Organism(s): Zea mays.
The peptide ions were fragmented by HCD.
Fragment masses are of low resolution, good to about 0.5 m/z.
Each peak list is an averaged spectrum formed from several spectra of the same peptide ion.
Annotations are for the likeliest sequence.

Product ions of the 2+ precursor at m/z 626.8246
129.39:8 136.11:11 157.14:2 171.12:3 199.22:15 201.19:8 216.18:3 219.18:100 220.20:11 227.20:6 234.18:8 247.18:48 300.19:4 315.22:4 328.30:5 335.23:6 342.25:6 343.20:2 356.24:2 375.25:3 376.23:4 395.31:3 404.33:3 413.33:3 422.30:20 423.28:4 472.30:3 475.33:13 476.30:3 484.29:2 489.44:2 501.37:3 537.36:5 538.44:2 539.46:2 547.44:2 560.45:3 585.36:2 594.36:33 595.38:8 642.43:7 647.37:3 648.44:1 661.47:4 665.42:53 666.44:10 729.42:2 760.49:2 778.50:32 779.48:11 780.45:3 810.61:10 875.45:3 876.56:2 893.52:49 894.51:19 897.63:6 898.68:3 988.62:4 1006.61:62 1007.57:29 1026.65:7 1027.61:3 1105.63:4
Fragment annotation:
216.18,y2-H2O
219.18,a2
234.18,y2
247.18,b2
335.23,y3
342.25,b3-H2O
404.33,y4-H2O
422.30,y4
423.28,y4 M+1
475.33,b4
476.30,b4 M+1
537.36,y5
538.44,y5 M+1
560.45,a5
594.36,y6
595.38,y6 M+1
647.37,y7-H2O
665.42,y7
666.44,y7 M+1
760.49,y8-H2O
778.50,y8
779.48,y8 M+1
875.45,y9-H2O
893.52,y9
894.51,y9 M+1
988.62,y10-H2O
1006.61,y10
1007.57,y10 M+1
1105.63,y11
Plausible peptides:
1. FVIDIAGDSTSK | 99%
PTMs: none; Theoretical neutral mass: 1251.6347 Da; Share of listed intensity explained: 78%; Cleavages seen: 10 of 11